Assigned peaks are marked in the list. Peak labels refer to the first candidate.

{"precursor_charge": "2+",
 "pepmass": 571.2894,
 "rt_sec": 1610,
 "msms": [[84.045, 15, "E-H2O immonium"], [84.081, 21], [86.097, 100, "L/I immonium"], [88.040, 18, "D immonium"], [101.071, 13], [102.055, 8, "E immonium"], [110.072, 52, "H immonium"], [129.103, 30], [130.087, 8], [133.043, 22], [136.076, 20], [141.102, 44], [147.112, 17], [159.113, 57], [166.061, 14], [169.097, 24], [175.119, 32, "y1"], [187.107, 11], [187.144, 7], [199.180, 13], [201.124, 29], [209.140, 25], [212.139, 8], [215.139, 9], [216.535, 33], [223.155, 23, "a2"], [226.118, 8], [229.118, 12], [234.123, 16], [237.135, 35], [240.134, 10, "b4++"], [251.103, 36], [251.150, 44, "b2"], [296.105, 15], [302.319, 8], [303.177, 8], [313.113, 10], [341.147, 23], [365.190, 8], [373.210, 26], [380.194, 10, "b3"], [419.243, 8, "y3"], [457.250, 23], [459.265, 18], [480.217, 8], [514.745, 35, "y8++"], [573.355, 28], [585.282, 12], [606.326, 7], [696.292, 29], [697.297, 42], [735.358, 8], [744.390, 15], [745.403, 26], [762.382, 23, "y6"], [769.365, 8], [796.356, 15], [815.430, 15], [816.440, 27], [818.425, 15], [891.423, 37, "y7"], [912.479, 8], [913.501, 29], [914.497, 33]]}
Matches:
  LHEVEDLMR (99%)
PTMs: none
Molecular formula: C48H80N14O16S
Intensity explained: 30%
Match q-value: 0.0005
Species: Giardia duodenalis
Order not fixed by the main ion series: E5-D6, L7-M8

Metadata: Material from Giardia duodenalis assemblage B was analysed. Peptides were produced with trypsin as the protease. Run on Q Exactive HF, fragmented with HCD.